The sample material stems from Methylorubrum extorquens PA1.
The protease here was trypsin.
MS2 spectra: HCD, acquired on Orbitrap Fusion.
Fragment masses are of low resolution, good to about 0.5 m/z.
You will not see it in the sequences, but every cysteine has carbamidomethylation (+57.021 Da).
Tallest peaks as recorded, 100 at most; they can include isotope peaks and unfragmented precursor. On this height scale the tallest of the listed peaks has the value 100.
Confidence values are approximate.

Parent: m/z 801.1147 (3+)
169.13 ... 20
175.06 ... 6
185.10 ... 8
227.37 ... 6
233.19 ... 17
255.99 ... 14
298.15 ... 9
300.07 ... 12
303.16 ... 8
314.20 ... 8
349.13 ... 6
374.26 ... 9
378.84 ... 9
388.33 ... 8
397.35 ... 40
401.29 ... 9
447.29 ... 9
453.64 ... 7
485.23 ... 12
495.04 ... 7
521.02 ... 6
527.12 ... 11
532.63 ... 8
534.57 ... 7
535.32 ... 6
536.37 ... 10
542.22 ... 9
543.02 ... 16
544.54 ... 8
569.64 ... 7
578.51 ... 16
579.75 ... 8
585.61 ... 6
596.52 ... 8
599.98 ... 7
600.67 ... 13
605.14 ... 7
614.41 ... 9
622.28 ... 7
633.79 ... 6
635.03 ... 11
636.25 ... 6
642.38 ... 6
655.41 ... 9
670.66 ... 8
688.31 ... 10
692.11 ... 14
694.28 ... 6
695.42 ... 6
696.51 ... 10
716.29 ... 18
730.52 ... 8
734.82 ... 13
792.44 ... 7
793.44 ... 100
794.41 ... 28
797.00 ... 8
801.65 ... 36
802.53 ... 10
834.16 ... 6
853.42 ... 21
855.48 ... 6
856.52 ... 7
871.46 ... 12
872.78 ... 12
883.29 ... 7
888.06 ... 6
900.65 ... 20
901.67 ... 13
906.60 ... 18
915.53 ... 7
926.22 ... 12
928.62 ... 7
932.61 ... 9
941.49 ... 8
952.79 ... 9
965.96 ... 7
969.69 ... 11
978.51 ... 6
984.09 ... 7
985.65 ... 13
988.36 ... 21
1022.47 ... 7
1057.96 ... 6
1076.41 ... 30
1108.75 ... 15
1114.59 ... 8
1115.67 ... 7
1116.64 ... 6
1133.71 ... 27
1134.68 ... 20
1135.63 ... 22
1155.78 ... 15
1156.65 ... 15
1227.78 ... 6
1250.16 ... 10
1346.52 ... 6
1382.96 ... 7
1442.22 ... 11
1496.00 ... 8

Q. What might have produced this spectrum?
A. FGRIDIVVSPAIGGIIPGYETAR
Certainty: 98%

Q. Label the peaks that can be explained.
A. 696.51 is y6 | 793.44 is y7 | 397.35 is y7++ | 906.60 is y8 | 1133.71 is y11 | 401.29 is b7++ | 900.65 is b8 | 543.02 is b10++ | 1155.78 is b11 | 578.51 is b11++ | 635.03 is b12++ | 1382.96 is b14 | 692.11 is b14++ | 1496.00 is b15 | 1114.59 is b22++ | 969.69 is b9-H2O | 794.41 is y7 isotope | 901.67 is b8 isotope | 1134.68 is y11 isotope

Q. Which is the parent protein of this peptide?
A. Orotate phosphoribosyltransferase (pyrE, A9VYY9), residues 60 to 82.

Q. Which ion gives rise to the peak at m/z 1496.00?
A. The peak at m/z 1496.00 is b15: the first 15 residues (FGRIDIVVSPAIGGI), charge 1+.